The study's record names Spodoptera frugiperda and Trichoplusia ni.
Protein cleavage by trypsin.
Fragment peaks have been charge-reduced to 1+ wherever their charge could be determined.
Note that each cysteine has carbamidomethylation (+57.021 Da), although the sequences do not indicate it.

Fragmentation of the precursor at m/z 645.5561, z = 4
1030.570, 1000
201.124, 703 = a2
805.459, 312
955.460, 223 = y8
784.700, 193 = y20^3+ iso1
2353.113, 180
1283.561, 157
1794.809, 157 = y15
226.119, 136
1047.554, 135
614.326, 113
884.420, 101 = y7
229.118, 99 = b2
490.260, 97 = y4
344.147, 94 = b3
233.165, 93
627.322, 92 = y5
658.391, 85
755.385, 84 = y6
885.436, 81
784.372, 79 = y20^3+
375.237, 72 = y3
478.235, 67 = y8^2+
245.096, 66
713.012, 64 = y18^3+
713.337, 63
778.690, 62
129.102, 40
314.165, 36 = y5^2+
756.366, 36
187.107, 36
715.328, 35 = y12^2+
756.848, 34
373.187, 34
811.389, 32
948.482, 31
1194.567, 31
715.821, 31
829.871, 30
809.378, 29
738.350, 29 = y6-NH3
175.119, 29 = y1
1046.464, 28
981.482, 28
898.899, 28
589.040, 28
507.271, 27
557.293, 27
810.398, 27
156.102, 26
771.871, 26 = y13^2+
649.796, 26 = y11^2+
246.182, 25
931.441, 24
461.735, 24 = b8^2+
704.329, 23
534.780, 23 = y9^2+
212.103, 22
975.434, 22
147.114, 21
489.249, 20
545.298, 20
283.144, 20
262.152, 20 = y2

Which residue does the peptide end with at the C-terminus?
It is arginine (R).

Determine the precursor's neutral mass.
First m/z − 1.00728, then × 4: 2578.195 Da.

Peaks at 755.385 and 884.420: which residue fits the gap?
The gap comes to 129.035. The residue that fits is glutamate (E), residue mass 129.043.

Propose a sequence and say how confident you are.
DIDVDKVHDIMDDIAEQHDISR (99%)

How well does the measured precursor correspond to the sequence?
Against the calculated m/z of 645.5565, the error is -0.6 ppm.

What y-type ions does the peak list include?
y1, y2, y3, y4, y5, y6, y7, y8, y9, y11, y12, y13, y15, y18 and y20.

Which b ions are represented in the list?
b2, b3 and b8.